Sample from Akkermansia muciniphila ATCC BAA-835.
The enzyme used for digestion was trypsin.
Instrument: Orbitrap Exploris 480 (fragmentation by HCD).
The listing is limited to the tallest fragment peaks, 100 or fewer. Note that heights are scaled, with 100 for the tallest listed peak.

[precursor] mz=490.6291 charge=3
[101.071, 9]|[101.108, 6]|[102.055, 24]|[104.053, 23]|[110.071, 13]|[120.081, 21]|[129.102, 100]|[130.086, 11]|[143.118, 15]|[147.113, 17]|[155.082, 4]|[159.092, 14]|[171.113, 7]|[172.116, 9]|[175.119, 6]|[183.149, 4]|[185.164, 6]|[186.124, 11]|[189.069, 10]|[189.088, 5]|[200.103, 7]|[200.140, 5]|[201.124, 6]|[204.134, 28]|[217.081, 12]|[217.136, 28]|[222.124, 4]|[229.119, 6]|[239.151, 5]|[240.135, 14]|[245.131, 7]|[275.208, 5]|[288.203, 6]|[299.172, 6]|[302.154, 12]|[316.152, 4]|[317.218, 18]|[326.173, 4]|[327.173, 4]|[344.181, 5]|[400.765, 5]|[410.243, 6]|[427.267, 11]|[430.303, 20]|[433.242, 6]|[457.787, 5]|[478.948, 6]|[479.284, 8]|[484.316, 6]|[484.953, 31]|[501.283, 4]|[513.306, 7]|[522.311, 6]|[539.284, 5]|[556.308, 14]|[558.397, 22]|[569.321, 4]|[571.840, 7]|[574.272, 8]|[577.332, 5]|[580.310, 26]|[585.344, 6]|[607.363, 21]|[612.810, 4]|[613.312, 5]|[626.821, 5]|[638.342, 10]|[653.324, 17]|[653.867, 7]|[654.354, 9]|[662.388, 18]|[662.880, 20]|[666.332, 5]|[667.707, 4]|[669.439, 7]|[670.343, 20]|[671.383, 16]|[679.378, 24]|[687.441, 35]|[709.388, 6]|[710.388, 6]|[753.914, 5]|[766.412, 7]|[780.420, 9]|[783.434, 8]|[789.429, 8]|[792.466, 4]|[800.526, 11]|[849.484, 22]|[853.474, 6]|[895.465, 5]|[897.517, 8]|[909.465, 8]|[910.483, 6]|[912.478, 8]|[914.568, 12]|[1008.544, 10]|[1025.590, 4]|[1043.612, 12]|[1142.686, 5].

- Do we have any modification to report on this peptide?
  None.

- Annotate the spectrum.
  147.113 -> y1 +K; 204.134 -> y2 +G; 317.218 -> y3 +L; 430.303 -> y4 +L; 558.397 -> y5 +K; 687.441 -> y6 +E; 800.526 -> y7 +L; 400.765 -> y7 2+; 914.568 -> y8 +N; 457.787 -> y8 2+; 1043.612 -> y9 +E; 522.311 -> y9 2+; 1142.686 -> y10 +V; 571.840 -> y10 2+; 607.363 -> y11 2+ +A; 671.383 -> y12 2+ +Q; 427.267 -> b4; 556.308 -> b5 +E; 670.343 -> b6 +N; 783.434 -> b7 +L; 912.478 -> b8 +E; 577.332 -> b10 2+ +KL; 662.388 -> b12 2+ +LG; 129.102 -> y1-H2O; 130.086 -> y1-NH3; 186.124 -> y2-H2O; 669.439 -> y6-H2O; 1025.590 -> y9-H2O; 513.306 -> y9-H2O 2+; 662.880 -> y12-NH3 2+; 239.151 -> b2-H2O; 240.135 -> b2-NH3; 120.081 -> b2-H2O 2+; 410.243 -> b4-NH3; 539.284 -> b5-NH3; 653.324 -> b6-NH3; 766.412 -> b7-NH3; 895.465 -> b8-NH3; 653.867 -> b12-NH3 2+; 101.108 -> a1; 484.953 -> prec-NH3 3+; 143.118 -> internal AV-CO; 171.113 -> internal AV; 200.103 -> internal QA; 201.124 -> internal VE-CO; 229.119 -> internal VE; 299.172 -> internal QAV; 484.316 -> internal LEKL; 101.071 -> immonium Q; 102.055 -> immonium E

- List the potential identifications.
  KQAVENLEKLLGK
How sure: 0.99
Probably mixed in: MGLVFANTK/2 at m/z 490.77, with 189.069 -> b2; 302.154 -> b3; 433.242 -> y4; 580.310 -> y5; 679.378 -> y6; 792.466 -> y7; 849.484 -> y8